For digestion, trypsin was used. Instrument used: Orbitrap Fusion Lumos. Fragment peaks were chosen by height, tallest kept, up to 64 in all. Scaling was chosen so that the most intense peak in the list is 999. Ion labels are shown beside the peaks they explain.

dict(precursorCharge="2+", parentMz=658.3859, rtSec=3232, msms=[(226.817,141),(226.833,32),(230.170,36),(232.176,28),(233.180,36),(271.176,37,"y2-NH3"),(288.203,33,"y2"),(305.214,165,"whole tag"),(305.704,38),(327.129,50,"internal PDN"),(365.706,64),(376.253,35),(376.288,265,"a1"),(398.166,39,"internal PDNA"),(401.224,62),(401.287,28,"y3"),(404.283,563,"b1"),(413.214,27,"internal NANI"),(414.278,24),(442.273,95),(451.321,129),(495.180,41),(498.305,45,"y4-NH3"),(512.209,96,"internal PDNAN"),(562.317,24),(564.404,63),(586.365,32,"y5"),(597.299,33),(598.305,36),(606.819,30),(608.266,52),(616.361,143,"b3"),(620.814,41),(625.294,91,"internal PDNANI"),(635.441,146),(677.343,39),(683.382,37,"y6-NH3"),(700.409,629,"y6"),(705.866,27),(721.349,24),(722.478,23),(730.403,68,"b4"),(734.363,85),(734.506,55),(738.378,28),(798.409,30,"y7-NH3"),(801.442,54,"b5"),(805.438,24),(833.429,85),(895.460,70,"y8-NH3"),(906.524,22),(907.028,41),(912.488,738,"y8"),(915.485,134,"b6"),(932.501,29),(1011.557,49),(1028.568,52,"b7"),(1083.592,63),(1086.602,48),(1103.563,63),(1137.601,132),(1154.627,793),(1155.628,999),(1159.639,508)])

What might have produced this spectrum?
[TMTpro]-VPDNANIIR
P(correct): 99%
Other possibilities: -
Another precursor seems to contribute: [TMTpro]-DAADGVVGNHVAIK[TMTpro] (3+, m/z 658.71): 451.321 is y1 | 562.317 is b3 | 564.404 is y2 | 635.441 is y3 | 677.343 is b4 | 734.363 is b5 | 734.506 is y4 | 833.429 is b6 | 932.501 is b7 | 1103.563 is b9